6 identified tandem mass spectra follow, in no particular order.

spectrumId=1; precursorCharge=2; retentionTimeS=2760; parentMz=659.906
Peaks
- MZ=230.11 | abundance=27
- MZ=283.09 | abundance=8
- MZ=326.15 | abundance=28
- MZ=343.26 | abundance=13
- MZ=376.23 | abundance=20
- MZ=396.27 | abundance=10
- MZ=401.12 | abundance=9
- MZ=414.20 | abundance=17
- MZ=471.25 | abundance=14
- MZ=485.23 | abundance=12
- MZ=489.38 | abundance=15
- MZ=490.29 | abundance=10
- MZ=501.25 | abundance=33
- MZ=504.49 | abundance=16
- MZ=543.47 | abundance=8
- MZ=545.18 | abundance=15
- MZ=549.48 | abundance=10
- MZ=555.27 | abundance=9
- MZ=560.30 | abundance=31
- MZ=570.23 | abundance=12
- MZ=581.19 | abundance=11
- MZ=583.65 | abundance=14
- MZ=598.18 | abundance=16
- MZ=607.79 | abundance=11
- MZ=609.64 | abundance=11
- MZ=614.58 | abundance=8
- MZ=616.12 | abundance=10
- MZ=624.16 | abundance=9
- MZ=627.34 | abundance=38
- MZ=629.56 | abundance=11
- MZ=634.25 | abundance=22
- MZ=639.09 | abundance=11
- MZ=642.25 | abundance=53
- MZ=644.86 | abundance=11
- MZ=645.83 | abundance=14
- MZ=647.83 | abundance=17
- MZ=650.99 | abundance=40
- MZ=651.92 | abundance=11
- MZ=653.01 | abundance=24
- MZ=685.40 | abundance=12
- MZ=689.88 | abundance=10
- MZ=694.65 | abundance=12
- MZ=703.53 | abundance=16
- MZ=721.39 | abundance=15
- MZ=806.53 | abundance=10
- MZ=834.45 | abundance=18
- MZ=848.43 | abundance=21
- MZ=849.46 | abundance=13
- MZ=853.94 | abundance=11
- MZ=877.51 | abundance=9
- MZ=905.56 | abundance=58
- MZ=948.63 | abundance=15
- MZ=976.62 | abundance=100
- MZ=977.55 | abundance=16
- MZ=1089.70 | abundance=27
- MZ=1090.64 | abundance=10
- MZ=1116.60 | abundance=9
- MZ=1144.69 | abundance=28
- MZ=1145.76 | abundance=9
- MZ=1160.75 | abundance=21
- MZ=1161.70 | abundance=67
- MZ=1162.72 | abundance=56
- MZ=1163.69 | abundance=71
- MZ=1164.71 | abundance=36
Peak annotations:
y4 414.20
y5 485.23
y7 685.40
y8 848.43
b2 471.25
b3 634.25
b4 721.39
b5 834.45
b6 905.56
b7 976.62
b9 1144.69
y3-17 326.15
y4-18 396.27
a5 806.53
a6 877.51
y3 or y7(2+) 343.26
precursor-18(2+) 650.99
y8 M+1 849.46
b7 M+1 977.55
b9 M+1 1145.76
What it could be:
1) K[+229.1629]LYSIAAPAR (confidence 95%)
Molecular formula: C58[13C]4H104N15[15N]O15; Monoisotopic mass: 1317.7972 Da; Protein match: Lysophosphatidylserine lipase ABHD12 (ABHD12, Q8N2K0); Measured neutral mass: 1317.797 Da

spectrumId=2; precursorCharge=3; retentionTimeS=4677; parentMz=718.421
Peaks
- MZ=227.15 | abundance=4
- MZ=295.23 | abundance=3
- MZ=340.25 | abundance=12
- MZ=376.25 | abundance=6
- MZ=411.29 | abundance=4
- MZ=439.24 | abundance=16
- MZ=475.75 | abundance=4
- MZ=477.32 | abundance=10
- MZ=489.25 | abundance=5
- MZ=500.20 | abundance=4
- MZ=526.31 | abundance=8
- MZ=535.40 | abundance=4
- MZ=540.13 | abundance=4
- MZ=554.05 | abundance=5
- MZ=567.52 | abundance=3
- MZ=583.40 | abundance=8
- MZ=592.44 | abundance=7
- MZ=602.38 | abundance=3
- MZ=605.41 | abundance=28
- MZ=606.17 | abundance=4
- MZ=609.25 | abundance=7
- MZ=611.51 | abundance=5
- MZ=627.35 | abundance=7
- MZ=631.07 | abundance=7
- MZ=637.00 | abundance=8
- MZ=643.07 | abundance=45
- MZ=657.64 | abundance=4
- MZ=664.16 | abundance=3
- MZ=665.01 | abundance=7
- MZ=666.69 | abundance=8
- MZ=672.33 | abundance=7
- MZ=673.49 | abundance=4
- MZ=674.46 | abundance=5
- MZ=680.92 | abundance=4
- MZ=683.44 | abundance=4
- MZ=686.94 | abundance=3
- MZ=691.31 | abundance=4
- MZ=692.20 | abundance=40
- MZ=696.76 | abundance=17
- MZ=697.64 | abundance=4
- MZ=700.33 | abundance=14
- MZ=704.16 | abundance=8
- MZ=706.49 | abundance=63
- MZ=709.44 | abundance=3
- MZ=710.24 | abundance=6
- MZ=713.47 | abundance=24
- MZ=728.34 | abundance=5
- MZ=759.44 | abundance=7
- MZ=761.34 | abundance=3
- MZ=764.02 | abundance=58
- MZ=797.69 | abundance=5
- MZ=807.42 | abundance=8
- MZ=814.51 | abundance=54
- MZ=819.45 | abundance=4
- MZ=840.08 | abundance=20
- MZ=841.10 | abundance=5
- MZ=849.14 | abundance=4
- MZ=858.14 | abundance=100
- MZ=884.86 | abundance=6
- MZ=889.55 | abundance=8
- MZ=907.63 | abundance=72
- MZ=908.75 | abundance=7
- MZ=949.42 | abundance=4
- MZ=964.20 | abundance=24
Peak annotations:
y1 376.25
y2 477.32
y3 592.44
y6(2+) 583.40
y7(2+) 665.01
y8(2+) 713.47
y9(2+) 764.02
y10(2+) 814.51
y11(2+) 858.14
y12(2+) 907.63
y12(3+) 605.41
y13(2+) 964.20
y13(3+) 643.07
b2 227.15
b3 340.25
b4 439.24
b5 526.31
b6 627.35
b7 728.34
b14(2+) 889.55
What it could be:
1) LLIVSTTPYSEK[+229.1629]DTK[+229.1629] (confidence 99%)
Molecular formula: C92[13C]8H167N19[15N]2O30; Monoisotopic mass: 2152.2397 Da; Protein match: RuvB-like 2 (RUVBL2, Q9Y230); Measured neutral mass: 2152.241 Da

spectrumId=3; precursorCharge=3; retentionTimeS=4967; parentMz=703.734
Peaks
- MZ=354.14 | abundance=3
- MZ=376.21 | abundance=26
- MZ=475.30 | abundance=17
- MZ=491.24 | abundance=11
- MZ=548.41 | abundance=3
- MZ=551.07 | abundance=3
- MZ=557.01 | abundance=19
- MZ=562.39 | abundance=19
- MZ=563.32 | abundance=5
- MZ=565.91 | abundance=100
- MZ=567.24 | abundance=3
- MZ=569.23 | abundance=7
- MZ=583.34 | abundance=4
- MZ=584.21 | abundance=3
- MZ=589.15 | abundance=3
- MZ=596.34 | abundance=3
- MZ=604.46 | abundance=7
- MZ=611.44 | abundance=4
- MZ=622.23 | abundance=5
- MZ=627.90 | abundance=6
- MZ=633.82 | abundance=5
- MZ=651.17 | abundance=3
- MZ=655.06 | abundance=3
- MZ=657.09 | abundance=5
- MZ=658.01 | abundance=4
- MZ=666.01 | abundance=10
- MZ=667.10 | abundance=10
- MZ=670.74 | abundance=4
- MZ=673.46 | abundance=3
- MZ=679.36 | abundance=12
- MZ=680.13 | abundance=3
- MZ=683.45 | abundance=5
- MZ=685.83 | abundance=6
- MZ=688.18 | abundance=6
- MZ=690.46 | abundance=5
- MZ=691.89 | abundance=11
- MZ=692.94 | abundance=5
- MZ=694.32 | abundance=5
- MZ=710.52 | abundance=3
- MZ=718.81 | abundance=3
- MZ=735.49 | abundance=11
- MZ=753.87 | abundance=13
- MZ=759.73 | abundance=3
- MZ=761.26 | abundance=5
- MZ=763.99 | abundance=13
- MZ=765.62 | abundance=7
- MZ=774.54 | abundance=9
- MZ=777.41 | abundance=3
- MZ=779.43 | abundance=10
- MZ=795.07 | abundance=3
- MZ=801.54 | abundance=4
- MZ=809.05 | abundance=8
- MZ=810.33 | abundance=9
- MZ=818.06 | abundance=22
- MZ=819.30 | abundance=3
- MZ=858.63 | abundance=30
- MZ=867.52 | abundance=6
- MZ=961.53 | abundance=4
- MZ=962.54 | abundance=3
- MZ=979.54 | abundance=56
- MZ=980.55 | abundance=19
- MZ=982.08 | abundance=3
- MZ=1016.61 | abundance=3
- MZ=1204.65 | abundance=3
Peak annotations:
y1 376.21
y2 475.30
y3 562.39
y4 690.46
y5 777.41
y8(2+) 565.91
y10(2+) 666.01
y12(2+) 763.99
b7 583.34
b9 779.43
b11 979.54
b13 1204.65
b15(2+) 710.52
b16(2+) 774.54
b17(2+) 818.06
b18(2+) 867.52
b17-18(2+) 809.05
b18-18(2+) 858.63
y3 M+1 563.32
b11 M+1 980.55
What it could be:
1) LGLGGNAPVSIPQQSQSVK[+229.1629] (confidence 99%)
Molecular formula: C89[13C]4H158N25[15N]O29; Monoisotopic mass: 2108.1793 Da; Protein match: Activity-dependent neuroprotector homeobox protein (ADNP, Q9H2P0); Measured neutral mass: 2108.180 Da

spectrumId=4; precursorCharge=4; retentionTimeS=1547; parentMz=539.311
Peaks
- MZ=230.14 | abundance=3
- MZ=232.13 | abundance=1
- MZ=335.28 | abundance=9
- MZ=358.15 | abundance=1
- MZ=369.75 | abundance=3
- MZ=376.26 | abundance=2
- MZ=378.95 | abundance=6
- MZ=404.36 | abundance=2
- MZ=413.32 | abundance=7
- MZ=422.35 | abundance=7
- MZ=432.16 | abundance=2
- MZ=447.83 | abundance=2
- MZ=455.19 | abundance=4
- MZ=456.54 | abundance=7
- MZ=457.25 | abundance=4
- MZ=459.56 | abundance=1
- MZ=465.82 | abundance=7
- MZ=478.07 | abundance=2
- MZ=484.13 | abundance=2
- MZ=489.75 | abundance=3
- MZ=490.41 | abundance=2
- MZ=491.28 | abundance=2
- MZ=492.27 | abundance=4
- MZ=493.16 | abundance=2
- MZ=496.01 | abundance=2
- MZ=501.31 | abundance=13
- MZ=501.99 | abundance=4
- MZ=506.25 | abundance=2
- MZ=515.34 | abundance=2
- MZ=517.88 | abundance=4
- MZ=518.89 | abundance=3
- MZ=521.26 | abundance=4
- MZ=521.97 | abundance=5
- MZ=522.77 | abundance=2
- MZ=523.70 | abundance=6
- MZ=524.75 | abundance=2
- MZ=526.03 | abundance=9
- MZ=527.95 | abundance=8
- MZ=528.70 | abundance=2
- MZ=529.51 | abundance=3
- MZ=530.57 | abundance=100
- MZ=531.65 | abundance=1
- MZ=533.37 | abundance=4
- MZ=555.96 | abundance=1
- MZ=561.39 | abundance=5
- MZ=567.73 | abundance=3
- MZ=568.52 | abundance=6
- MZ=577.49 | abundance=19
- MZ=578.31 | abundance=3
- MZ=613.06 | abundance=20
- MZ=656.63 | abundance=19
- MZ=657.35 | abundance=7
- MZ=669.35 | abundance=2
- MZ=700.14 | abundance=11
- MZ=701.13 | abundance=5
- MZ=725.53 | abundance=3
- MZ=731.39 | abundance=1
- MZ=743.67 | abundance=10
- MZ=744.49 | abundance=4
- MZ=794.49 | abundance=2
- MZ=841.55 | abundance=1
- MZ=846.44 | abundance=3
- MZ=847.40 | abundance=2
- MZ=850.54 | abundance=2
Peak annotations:
y4 491.28
y10(2+) 577.49
y11(2+) 613.06
y12(2+) 656.63
y13(2+) 700.14
y14(2+) 743.67
y16(2+) 850.54
b2 455.19
b4 669.35
b4(2+) 335.28
b8(2+) 501.31
What it could be:
1) K[+229.1629]PLTSSSAAPQRPISTQR (confidence 95%)
Molecular formula: C89[13C]4H161N28[15N]O29; Monoisotopic mass: 2153.2120 Da; Protein match: Microtubule-associated protein RP/EB family member 1 (MAPRE1, Q15691); Measured neutral mass: 2153.215 Da

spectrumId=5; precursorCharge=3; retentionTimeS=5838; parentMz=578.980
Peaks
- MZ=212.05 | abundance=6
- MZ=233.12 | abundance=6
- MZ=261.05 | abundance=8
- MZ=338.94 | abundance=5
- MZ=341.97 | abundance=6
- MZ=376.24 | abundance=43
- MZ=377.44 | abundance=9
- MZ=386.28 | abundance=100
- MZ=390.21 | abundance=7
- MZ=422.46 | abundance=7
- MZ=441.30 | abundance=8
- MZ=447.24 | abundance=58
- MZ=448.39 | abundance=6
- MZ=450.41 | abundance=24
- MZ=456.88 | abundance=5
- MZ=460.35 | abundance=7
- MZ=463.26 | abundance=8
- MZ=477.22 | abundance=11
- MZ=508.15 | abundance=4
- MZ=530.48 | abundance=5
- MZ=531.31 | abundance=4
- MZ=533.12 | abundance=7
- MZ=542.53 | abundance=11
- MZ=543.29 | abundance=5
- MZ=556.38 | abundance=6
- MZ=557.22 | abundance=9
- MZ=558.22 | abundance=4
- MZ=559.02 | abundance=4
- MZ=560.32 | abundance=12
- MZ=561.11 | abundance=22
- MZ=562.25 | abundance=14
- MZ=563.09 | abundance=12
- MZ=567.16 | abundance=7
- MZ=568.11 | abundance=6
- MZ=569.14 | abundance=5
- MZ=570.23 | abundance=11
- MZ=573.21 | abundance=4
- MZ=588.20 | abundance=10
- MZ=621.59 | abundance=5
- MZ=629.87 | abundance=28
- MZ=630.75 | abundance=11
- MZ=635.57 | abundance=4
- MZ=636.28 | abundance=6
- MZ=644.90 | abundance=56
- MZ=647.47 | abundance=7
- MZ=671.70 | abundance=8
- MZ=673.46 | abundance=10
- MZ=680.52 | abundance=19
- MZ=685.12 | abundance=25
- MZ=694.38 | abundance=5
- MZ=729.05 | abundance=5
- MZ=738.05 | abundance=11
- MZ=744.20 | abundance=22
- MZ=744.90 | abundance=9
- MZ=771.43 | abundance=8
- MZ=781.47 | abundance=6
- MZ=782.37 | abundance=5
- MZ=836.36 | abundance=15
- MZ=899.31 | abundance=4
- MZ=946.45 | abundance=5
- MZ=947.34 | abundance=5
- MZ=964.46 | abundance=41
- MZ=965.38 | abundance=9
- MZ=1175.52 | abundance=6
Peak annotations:
y1 376.24
y2 447.24
y3 560.32
y5 771.43
y5(2+) 386.28
y6(2+) 450.41
y9(2+) 629.87
y10(2+) 673.46
y11(2+) 738.05
b2 261.05
b3 390.21
b4 477.22
b7 836.36
b8 964.46
b10 1175.52
b10(2+) 588.20
b11(2+) 644.90
b12(2+) 680.52
b5-17 557.22
b8-18 946.45
b8-17 947.34
a2 233.12
y2 M+1 448.39
b5-17 M+1 558.22
b8 M+1 965.38
What it could be:
1) FLESPDFQPNIAK[+229.1629] (confidence 99%)
Molecular formula: C78[13C]4H124N17[15N]O23; Monoisotopic mass: 1733.9191 Da; Measured neutral mass: 1733.918 Da

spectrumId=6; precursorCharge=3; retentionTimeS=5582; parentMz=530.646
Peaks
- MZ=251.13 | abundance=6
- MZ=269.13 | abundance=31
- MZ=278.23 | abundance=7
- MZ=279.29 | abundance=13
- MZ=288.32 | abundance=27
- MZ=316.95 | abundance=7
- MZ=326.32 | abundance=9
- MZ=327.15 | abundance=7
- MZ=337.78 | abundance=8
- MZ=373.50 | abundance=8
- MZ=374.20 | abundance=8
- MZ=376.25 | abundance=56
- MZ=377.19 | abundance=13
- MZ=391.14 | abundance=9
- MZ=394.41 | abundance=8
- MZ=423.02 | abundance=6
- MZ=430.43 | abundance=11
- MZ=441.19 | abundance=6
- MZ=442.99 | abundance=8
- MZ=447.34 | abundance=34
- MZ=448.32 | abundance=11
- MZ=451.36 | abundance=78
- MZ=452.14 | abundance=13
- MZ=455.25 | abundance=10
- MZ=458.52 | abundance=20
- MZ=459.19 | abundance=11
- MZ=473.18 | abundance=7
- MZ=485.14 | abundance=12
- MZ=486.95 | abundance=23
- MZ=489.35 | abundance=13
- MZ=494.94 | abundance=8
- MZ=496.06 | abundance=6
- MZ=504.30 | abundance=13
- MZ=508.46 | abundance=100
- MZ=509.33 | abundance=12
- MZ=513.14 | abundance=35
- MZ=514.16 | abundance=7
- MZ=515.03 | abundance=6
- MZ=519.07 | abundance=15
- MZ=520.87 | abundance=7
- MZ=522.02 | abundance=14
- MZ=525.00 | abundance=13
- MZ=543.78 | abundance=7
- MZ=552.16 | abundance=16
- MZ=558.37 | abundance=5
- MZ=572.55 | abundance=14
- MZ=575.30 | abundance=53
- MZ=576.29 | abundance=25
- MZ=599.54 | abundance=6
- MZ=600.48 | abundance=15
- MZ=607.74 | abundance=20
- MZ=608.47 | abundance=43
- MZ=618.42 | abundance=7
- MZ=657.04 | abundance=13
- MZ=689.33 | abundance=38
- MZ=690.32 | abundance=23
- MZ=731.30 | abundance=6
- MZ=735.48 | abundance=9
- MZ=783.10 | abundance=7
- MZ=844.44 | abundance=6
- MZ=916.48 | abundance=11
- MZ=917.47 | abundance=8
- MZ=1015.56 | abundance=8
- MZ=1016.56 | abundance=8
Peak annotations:
y1 376.25
y2 447.34
y3 575.30
y3(2+) 288.32
y4(2+) 337.78
y5(2+) 394.41
y6(2+) 451.36
y9(2+) 600.48
y10(2+) 657.04
b2 278.23
b3 391.14
b6 689.33
b8 916.48
b8(2+) 459.19
b9 1015.56
b9(2+) 508.46
b10(2+) 572.55
b11(2+) 607.74
b3-17 374.20
precursor-18(3+) 525.00
y1 M+1 377.19
y2 M+1 448.32
What it could be:
1) NYIQGINLVQAK[+229.1629] (confidence 99%)
Molecular formula: C69[13C]4H121N18[15N]O20; Monoisotopic mass: 1588.9140 Da; Protein match: Large ribosomal subunit protein bL12m (MRPL12, P52815); Measured neutral mass: 1588.916 Da

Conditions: Origin (species): Homo sapiens. Chemoproteomic target identification for a tau-aggregate clearing compound: SH-SY5Y cells were treated with photoaffinity/alkyne probe compounds with or without excess competitor compound, and probe-labelled proteins were enriched and quantified by TMT multiplexing. The study aims to find the protein targets (e.g. ER thioredoxin-domain proteins) that mediate tau aggregate clearance. Sample conditions: strain: SH-SY5Y; material: cell lysate; extract: streptavidin enrichment of probe-labelled proteins. Protein digestion was performed with trypsin. Fragmentation: CID; instrument: Orbitrap Fusion Lumos. Fragment tolerance: 0.5 m/z.